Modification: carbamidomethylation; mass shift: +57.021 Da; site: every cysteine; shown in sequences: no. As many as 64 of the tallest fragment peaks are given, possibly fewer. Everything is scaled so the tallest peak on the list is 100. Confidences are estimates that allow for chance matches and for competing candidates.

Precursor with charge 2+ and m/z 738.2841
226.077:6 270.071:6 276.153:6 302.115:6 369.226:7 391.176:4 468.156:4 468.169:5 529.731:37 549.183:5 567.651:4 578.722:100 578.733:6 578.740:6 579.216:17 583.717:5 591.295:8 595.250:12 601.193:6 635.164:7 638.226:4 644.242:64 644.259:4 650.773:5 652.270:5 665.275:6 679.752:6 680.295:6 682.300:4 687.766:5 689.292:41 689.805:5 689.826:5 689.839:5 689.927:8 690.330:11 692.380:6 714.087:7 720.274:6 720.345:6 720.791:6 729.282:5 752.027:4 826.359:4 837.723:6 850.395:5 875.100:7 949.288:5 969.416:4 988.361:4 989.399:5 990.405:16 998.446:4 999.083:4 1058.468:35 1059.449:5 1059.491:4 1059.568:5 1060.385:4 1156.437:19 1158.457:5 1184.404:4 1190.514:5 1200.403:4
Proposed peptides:
1. TSMPS[Phospho]GDESIDEK, very strong, 98%
PTMs: phosphorylation on S5
Formula: C55H91N14O29PS
Theoretical neutral mass: 1474.5535 Da
Explained intensity: 55%
Backbone bonds with an ion: 7 of 12
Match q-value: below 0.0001
Species: Homo sapiens
Order not shown by the fragments: P4-D7, S9-I10, E12-K13
Matched peaks:
- y2+, 276.153
- y3+, 391.176
- y5+, 591.295
- y6+, 720.345
- y10+, 1156.437
- y10++, 578.722
- y11++, 644.242
- y12++, 687.766
- b11+, 1200.403
- y10-H3PO4+, 1058.468
- y10-H3PO4++, 529.731
- y11-H3PO4++, 595.250
- b3-H2O+, 302.115
- p-H3PO4++, 689.292
- p-H2O++, 729.282

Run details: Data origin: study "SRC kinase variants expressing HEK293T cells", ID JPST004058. The material is from Homo sapiens. The sample: strain: HEK293T; material: cell lysate; extract: TiO2 phosphopeptide enrichment. Proteolysis was carried out with trypsin.